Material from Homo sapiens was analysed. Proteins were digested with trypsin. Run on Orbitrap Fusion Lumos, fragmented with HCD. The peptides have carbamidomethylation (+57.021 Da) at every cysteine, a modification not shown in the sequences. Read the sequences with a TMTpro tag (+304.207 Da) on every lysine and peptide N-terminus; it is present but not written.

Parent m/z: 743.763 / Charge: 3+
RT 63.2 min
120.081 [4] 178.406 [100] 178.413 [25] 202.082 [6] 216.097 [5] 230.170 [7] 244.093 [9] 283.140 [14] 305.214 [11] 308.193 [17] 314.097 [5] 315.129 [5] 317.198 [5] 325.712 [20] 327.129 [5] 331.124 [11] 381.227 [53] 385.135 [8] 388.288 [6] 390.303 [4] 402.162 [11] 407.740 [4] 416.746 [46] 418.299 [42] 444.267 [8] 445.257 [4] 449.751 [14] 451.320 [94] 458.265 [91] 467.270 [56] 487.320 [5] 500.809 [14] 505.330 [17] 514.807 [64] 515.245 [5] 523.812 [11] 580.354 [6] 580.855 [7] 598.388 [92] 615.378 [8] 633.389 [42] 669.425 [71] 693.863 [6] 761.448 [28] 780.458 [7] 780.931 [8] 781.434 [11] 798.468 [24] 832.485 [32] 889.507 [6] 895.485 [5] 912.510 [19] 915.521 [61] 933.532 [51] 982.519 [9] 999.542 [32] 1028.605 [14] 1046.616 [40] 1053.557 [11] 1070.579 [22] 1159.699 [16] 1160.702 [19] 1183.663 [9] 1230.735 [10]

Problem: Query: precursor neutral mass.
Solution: 2228.267 Da, from (m/z − 1.00728) × 3.

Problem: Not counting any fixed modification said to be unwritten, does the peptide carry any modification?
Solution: No modification to report.

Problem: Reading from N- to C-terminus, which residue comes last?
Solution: Lysine (K)

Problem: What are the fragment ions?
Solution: y1 +K (451.320), y2 +F (598.388), y3 +A (669.425), y4 +E (798.468), y5 +N (912.510), y6 +S (999.542), y7 +A (1070.579), y8 +L (1183.663), b1 +I (418.299), b2 +S (505.330), b3 +Q (633.389), b4 +Q (761.448), b5 +A (832.485), b6 +T (933.532), b7 +L (1046.616), b8 +L (1159.699), b9 +A (1230.735), y4-H2O (780.458), y4-NH3 (781.434), y5-NH3 (895.485), y6-NH3 (982.519), y7-NH3 (1053.557), b2-H2O (487.320), b3-H2O (615.378), b6-H2O (915.521), b7-H2O (1028.605), a1 (390.303), int(SN) (202.082), int(SQ) (216.097), int(NE) (244.093), int(NEA) (315.129), int(SNE) (331.124), int(ASNE) (402.162), immonium F (120.081), tag ion (305.214), b8 13C (1160.702)

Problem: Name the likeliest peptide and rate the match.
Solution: ISQQATLLASNEAFK
Certainty: 99%